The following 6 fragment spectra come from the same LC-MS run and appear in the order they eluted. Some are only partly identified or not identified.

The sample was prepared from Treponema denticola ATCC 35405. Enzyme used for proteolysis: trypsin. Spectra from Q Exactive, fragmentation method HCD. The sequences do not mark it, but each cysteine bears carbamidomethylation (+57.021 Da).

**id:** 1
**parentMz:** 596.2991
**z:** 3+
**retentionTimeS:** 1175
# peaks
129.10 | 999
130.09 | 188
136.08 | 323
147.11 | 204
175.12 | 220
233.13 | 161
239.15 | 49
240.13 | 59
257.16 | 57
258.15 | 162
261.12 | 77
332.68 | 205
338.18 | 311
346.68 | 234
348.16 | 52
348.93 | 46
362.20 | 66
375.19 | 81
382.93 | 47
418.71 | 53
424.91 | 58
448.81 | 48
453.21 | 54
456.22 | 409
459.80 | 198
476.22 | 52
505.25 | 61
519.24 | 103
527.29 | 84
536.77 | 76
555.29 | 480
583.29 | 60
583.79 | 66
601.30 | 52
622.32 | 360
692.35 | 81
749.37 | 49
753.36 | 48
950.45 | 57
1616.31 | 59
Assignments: none
Hits: unassigned
Observed mass: 1785.875 Da

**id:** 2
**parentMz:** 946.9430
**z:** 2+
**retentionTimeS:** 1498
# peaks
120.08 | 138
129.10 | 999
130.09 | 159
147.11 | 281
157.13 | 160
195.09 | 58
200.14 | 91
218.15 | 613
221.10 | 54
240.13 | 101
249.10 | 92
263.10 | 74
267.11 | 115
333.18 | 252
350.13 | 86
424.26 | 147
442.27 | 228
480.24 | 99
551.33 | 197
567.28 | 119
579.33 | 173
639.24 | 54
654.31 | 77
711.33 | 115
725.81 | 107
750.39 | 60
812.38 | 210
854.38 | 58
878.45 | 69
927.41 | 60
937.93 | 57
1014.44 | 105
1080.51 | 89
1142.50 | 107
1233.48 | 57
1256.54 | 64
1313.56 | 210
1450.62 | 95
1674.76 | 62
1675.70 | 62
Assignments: none
Hits: unidentified
Observed mass: 1891.871 Da

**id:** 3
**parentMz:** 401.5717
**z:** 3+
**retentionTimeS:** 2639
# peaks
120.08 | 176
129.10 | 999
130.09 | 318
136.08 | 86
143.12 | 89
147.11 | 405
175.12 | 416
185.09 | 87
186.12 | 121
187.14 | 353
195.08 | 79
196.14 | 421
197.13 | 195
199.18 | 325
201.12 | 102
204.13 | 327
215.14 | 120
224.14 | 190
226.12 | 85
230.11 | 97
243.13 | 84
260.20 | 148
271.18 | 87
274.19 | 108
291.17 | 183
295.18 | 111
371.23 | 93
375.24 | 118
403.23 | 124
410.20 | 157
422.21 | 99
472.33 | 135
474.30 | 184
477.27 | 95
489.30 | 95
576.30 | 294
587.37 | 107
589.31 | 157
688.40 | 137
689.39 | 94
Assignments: 147.11 is y1 +K; 260.20 is y2 +L; 489.30 is y4 +TQ; 215.14 is b2 +TI; 129.10 is y1-H2O; 130.09 is y1-NH3; 371.23 is y3-NH3; 197.13 is b2-H2O; 187.14 is a2
Hits:
1. TIKELETQLK: fair
Observed mass: 1201.693 Da

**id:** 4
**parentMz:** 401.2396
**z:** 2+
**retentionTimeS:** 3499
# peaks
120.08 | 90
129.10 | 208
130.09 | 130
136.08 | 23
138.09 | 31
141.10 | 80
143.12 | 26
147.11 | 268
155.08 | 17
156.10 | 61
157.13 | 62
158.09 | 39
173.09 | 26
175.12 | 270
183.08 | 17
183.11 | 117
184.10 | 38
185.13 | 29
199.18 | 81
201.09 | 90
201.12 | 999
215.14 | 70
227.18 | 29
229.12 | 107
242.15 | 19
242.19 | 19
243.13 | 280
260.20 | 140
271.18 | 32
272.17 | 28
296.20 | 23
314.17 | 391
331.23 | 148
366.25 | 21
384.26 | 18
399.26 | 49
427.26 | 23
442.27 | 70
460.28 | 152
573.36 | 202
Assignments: 147.11 is y1 +K; 260.20 is y2 +I; 331.23 is y3 +A; 460.28 is y4 +E; 573.36 is y5 +I; 229.12 is b2 +DL; 129.10 is y1-H2O; 130.09 is y1-NH3; 242.19 is y2-H2O; 442.27 is y4-H2O; 201.12 is a2; 157.13 is AI-CO internal; 173.09 is EA-CO internal; 183.08 is EA-H2O internal; 185.13 is AI internal; 199.18 is LI-CO internal; 201.09 is EA internal; 215.14 is IE-CO internal; 227.18 is LI internal; 243.13 is IE internal; 314.17 is IEA internal; 427.26 is LIEA internal
Hits:
1. DLIEAIK: good
Modified residues: none | Calculated mass: 800.4644 Da | Protein match: DbpA RNA binding domain protein (TDE_2592, Q73K25) | Observed mass: 800.465 Da

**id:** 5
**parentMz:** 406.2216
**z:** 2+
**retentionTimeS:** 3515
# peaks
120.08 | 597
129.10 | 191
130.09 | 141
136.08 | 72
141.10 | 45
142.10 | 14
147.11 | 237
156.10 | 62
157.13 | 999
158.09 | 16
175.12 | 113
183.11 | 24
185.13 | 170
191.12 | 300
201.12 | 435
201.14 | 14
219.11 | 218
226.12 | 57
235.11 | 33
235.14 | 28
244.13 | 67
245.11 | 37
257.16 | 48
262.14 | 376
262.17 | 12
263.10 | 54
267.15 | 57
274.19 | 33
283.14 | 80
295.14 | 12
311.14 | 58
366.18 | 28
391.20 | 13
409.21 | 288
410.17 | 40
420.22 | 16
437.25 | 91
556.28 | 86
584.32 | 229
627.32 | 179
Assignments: 147.11 is y1 +K; 262.14 is y2 +D; 409.21 is y3 +F; 556.28 is y4 +F; 627.32 is y5 +A; 185.13 is b2 +AI; 129.10 is y1-H2O; 130.09 is y1-NH3; 244.13 is y2-H2O; 245.11 is y2-NH3; 391.20 is y3-H2O; 157.13 is a2; 191.12 is AF-CO internal; 219.11 is AF internal; 235.11 is FD-CO internal; 263.10 is FD internal; 267.15 is FF-CO internal; 295.14 is FF internal; 366.18 is AFF internal; 410.17 is FFD internal; 120.08 is imm F
Hits:
1. AIAFFDK: good
Modified residues: none | Calculated mass: 810.4276 Da | Protein match: Cyclic nucleotide-binding protein (TDE_2617, Q73JF8) | Observed mass: 810.429 Da

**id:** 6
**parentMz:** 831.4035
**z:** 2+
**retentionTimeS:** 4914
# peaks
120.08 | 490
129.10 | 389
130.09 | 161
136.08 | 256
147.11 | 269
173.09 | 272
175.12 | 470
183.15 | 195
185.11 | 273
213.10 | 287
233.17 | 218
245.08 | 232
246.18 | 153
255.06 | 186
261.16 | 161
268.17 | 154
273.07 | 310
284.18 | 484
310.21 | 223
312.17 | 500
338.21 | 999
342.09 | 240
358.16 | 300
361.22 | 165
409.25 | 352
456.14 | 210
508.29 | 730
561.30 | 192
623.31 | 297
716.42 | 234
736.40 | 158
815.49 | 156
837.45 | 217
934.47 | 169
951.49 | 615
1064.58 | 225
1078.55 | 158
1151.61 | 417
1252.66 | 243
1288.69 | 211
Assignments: none
Hits: no peptide assigned
Observed mass: 1660.792 Da